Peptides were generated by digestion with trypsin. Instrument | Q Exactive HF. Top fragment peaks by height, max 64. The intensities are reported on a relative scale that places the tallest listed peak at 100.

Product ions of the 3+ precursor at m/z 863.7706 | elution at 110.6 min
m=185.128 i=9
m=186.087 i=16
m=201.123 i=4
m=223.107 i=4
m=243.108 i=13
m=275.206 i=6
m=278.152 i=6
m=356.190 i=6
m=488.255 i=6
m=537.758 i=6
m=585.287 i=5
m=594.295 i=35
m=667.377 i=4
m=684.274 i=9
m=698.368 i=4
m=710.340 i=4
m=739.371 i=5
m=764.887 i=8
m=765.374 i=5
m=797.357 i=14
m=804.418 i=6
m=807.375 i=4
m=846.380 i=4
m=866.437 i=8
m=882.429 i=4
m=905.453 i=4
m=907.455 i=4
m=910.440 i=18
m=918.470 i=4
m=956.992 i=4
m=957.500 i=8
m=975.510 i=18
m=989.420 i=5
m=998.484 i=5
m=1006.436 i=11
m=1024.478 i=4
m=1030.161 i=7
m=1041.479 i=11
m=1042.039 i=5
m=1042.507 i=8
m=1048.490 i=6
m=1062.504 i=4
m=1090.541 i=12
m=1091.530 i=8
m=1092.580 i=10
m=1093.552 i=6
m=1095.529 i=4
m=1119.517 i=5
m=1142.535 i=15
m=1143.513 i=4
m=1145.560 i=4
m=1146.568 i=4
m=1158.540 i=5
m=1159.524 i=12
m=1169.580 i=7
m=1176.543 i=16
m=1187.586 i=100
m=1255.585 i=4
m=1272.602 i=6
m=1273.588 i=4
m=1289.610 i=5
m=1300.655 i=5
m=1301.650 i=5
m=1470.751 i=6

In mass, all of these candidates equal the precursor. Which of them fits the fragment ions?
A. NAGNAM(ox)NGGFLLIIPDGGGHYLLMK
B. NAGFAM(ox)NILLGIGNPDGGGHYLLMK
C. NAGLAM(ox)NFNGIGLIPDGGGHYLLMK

NAGLAM(ox)NFNGIGLIPDGGGHYLLMK, listed as C.

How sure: very high
Marked peaks:
  185.128 internal-LA
  186.087 b2
  243.108 b3
  278.152 y2
  356.190 b4
  488.255 y9++
  585.287 y11-H2O++
  594.295 y11++
  667.377 y5
  698.368 y13-H2O++
  918.470 y8
  975.510 y9
  989.420 b10-NH3
  1006.436 b10
  1090.541 y10
  1091.530 b22-NH3++
  1119.517 b11
  1158.540 b12-H2O
  1159.524 b12-NH3
  1169.580 y11-H2O
  1176.543 b12
  1187.586 y11
  1272.602 b13-NH3
  1289.610 b13
  1300.655 y12
  1301.650 y12 M+1
  1470.751 y14